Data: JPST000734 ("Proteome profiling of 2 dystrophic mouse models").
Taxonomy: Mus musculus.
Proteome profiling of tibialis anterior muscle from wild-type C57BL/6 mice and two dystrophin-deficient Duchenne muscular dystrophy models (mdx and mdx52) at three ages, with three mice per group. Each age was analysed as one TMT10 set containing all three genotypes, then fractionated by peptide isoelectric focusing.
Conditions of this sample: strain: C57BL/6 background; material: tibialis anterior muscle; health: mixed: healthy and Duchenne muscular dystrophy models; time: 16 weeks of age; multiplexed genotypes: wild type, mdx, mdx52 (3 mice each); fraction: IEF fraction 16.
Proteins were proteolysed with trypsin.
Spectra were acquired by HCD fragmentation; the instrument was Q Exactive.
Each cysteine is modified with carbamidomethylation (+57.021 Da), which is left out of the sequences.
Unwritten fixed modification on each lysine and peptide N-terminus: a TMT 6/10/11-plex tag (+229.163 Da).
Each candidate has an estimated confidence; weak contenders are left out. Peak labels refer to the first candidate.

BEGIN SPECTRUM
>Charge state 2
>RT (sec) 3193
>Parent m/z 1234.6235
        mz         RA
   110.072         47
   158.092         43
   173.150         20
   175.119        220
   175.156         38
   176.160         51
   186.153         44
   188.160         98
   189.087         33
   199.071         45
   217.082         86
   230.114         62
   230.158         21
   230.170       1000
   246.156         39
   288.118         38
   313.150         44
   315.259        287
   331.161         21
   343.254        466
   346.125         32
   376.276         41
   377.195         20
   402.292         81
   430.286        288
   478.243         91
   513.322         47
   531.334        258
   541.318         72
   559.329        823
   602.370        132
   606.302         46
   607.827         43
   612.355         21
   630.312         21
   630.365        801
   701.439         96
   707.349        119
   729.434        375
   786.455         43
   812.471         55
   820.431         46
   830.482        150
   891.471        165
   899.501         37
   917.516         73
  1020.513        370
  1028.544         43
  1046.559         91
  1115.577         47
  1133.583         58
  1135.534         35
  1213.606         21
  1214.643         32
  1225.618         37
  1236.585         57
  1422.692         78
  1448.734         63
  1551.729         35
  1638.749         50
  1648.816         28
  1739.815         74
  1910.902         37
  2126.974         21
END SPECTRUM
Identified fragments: 175.119 (y(1) +R) | 246.156 (y(2) +A) | 377.195 (y(3) +M) | 478.243 (y(4) +T) | 606.302 (y(5) +Q) | 707.349 (y(6) +T) | 820.431 (y(7) +I) | 891.471 (y(8) +A) | 1020.513 (y(9) +E) | 1135.534 (y(10) +D) | 1236.585 (y(11) +T) | 1422.692 (y(13) +SV) | 1551.729 (y(14) +E) | 1638.749 (y(15) +S) | 1739.815 (y(16) +T) | 343.254 (b(1) +L) | 430.286 (b(2) +S) | 559.329 (b(3) +E) | 630.365 (b(4) +A) | 729.434 (b(5) +V) | 830.482 (b(6) +T) | 917.516 (b(7) +S) | 1046.559 (b(8) +E) | 1133.583 (b(9) +S) | 1448.734 (b(12) +VTD) | 1648.816 (b(14) +EA) | 158.092 (y(1)-NH3) | 541.318 (b(3)-H2O) | 612.355 (b(4)-H2O) | 812.471 (b(6)-H2O) | 899.501 (b(7)-H2O) | 1028.544 (b(8)-H2O) | 1115.577 (b(9)-H2O) | 1214.643 (b(10)-H2O) | 315.259 (a(1)) | 402.292 (a(2)) | 531.334 (a(3)) | 602.370 (a(4)) | 701.439 (a(5)) | 1225.618 (precursor-H2O++) | 189.087 (int(TS)) | 199.071 (int(SE-H2O)) | 217.082 (int(SE)) | 230.114 (int(TQ)) | 288.118 (int(SEA)) | 313.150 (int(TQT-H2O)) | 331.161 (int(TQT)) | 346.125 (int(TDE)) | 230.170 (tag ion)
Matches: {"LSEAVTSESVTDEAITQTMAR": 0.99}
Formula: C99[13C]4H175N26[15N]O40S; Mass error: +0.4 ppm; Share of listed intensity explained: 92%; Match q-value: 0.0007; Protein: Threonine synthase-like 2 (Thnsl2, Q80W22); Order not fixed by the main ion series: none